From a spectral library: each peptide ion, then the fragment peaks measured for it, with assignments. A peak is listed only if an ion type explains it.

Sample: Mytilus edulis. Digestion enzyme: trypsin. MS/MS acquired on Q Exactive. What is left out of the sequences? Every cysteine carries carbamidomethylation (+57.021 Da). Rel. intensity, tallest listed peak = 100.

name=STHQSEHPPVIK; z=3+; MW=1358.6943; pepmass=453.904
101.0710 Th / 6 (imm(Q))
102.0554 Th / 11 (imm(E))
110.0714 Th / 100 (imm(H))
129.1023 Th / 72 (y1-H2O)
130.0863 Th / 43 (y1-NH3)
147.1127 Th / 43 (y1)
161.0921 Th / 10 (a2)
169.1337 Th / 14 (internal-PV-CO)
189.0866 Th / 6 (b2)
195.1127 Th / 6 (internal-PP)
197.1287 Th / 14 (internal-PV)
260.1964 Th / 15 (y2)
266.1244 Th / 10 (internal-HQ)
277.1890 Th / 17 (y5++)
294.1810 Th / 21 (internal-PPV)
326.1457 Th / 10 (b3)
391.2117 Th / 5 (y10+++)
407.2652 Th / 13 (internal-PPVI)
456.3172 Th / 22 (y4)
482.1967 Th / 10 (internal-HQSE)
541.2374 Th / 6 (b5)
550.7590 Th / 8 (b10++)
551.2585 Th / 9 (b10++ isotope)
553.3707 Th / 45 (y5)
670.2784 Th / 11 (b6)
779.3419 Th / 9 (a7)
807.3353 Th / 15 (b7)
END
Probability correct: 99%

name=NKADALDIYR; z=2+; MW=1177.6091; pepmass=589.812
84.0810 Th / 78 (imm(K-NH3))
86.0966 Th / 100 (imm(L/I))
87.0554 Th / 5 (a1)
136.0754 Th / 48 (imm(Y))
175.1182 Th / 34 (y1)
226.1190 Th / 28 (b2-NH3)
297.1556 Th / 6 (b3-NH3)
314.1808 Th / 16 (b3)
451.2660 Th / 30 (y3)
566.2934 Th / 12 (y4)
679.3709 Th / 12 (y5)
750.4113 Th / 41 (y6)
865.4404 Th / 60 (y7)
936.4774 Th / 97 (y8)
END
Probability correct: 99%

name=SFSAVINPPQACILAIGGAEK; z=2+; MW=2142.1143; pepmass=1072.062
159.0770 Th / 4 (internal-SA)
199.1787 Th / 6 (internal-IL-CO)
207.1129 Th / 8 (a2)
227.1740 Th / 9 (internal-IL)
235.1086 Th / 7 (b2)
258.1445 Th / 6 (y2-H2O)
304.1289 Th / 21 (b3-H2O)
322.1386 Th / 9 (b3)
375.1646 Th / 45 (b4-H2O)
393.1747 Th / 11 (b4)
461.2349 Th / 12 (y5)
474.2341 Th / 10 (b5-H2O)
492.2391 Th / 22 (b5)
556.3012 Th / 5 (y6-H2O)
645.3524 Th / 10 (y7)
667.3178 Th / 11 (internal-PPQACI)
712.8812 Th / 30 (y14++)
713.3831 Th / 32 (y14++ isotope)
758.4360 Th / 13 (y8)
1327.6888 Th / 26 (y13)
1424.7523 Th / 93 (y14)
1425.7568 Th / 100 (y14 isotope)
1538.7870 Th / 12 (y15)
1539.7925 Th / 13 (y15 isotope)
END
Probability correct: 99%

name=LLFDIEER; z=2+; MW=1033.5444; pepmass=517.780
84.0445 Th / 3 (imm(E-H2O))
86.0965 Th / 100 (imm(L/I))
102.0548 Th / 2 (imm(E))
112.0864 Th / 2 (imm(R-NH3))
120.0804 Th / 28 (imm(F))
158.0918 Th / 4 (y1-NH3)
175.1186 Th / 18 (y1)
199.1797 Th / 46 (a2)
201.1225 Th / 6 (internal-DI-CO)
227.1741 Th / 17 (b2)
229.1176 Th / 2 (internal-DI)
263.1014 Th / 5 (internal-FD)
286.1490 Th / 1 (y2-H2O)
287.1331 Th / 1 (y2-NH3)
304.1603 Th / 14 (y2)
376.1863 Th / 2 (internal-LFD)
416.1742 Th / 1 (y3-NH3)
433.2029 Th / 5 (y3)
546.2863 Th / 27 (y4)
661.3134 Th / 23 (y5)
808.3803 Th / 55 (y6)
921.4675 Th / 8 (y7)
END
Probability correct: 99%

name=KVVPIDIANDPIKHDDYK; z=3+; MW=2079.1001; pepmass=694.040
147.1122 Th / 42 (y1)
204.1344 Th / 32 (b4-NH3++)
211.1443 Th / 33 (b2-NH3)
299.2445 Th / 11 (a3)
309.2296 Th / 34 (b3-H2O)
310.1755 Th / 70 (y2)
326.1699 Th / 86 (internal-PID)
327.2394 Th / 31 (b3)
368.1208 Th / 10 (internal-HDD)
439.2546 Th / 26 (internal-PIDI)
540.2325 Th / 11 (y4)
677.2801 Th / 54 (y5)
706.3534 Th / 33 (y12-NH3++)
772.3818 Th / 12 (y13++)
805.3930 Th / 38 (y6)
877.4410 Th / 72 (y15++)
1015.5150 Th / 100 (y8)
1130.5657 Th / 10 (y9)
1244.5809 Th / 11 (y10)
1315.6412 Th / 28 (y11)
1543.7576 Th / 13 (y13)
END
Probability correct: 99%